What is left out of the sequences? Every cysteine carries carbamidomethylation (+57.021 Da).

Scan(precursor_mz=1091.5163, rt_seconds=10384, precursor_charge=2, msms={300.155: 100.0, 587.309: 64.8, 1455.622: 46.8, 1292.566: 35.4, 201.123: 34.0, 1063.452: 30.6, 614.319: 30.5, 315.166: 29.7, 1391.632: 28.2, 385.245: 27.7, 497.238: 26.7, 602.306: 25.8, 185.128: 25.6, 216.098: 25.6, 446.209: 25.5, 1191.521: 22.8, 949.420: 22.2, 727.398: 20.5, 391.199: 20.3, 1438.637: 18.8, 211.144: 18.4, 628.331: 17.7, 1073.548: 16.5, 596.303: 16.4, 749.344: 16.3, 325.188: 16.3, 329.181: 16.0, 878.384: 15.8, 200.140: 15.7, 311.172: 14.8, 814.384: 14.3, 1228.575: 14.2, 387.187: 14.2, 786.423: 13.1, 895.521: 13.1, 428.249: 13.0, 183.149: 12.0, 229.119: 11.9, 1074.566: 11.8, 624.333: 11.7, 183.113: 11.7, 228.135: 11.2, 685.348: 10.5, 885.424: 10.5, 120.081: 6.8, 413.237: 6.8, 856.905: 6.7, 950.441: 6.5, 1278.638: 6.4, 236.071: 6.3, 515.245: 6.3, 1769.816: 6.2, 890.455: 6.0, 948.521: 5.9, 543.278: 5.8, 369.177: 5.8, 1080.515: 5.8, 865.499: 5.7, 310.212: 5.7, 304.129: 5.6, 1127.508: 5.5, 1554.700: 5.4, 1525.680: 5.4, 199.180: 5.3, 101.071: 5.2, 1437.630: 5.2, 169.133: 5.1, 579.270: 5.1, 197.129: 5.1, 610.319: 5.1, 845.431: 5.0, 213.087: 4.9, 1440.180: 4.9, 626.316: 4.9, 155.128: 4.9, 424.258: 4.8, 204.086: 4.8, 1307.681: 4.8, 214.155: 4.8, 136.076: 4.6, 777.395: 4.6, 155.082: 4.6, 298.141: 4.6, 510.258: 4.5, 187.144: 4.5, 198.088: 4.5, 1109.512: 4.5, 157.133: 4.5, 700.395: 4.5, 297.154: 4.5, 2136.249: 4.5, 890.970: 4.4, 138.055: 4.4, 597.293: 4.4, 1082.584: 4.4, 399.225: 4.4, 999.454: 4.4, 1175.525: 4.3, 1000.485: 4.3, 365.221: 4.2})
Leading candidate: IADISQVYTQNAEM(ox)RPLGC
ID confidence: very high
PTMs: oxidation on M14
Precursor error: -0.6 ppm
Cleavages seen: 14 of 18
Organism: Homo sapiens
Neutral mass: 2181.018 Da
Order taken from the database: I1-A2, S5-Q6, P16-L17, G18-C19
Peak identities: 300.155 is b3, 1455.622 is y12, 1292.566 is y11, 1063.452 is y9, 315.166 is SQV internal, 1391.632 is y12-CH4SO, 385.245 is a4, 602.306 is y5, 185.128 is b2, 446.209 is y4, 1191.521 is y10, 949.420 is y8, 727.398 is b7, 391.199 is QVY internal, 628.331 is b6, 749.344 is y6, 329.181 is ISQ internal, 878.384 is y7, 311.172 is ISQ-H2O internal, 814.384 is y7-CH4SO, 1228.575 is y11-CH4SO, 387.187 is ADIS internal, 428.249 is ISQV internal, 685.348 is y6-CH4SO, 885.424 is y8-CH4SO, 413.237 is b4, 236.071 is y2, 1769.816 is y15, 890.455 is b8, 1554.700 is y13, 101.071 is imm. Q, 1437.630 is y12-H2O, 610.319 is b6-H2O, 136.076 is imm. Y, 157.133 is a2, 297.154 is SQV-H2O internal, 999.454 is y17(2+)

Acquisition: Biological source: Homo sapiens. Experimental condition: material: formalin-fixed paraffin-embedded tumor tissue; clinical group: diffuse large B-cell lymphoma; mixed: patient tumor and super-SILAC cell line standard; extract: tryptic peptides, strong anion exchange fractionation. For these spectra the fragmentation method was HCD.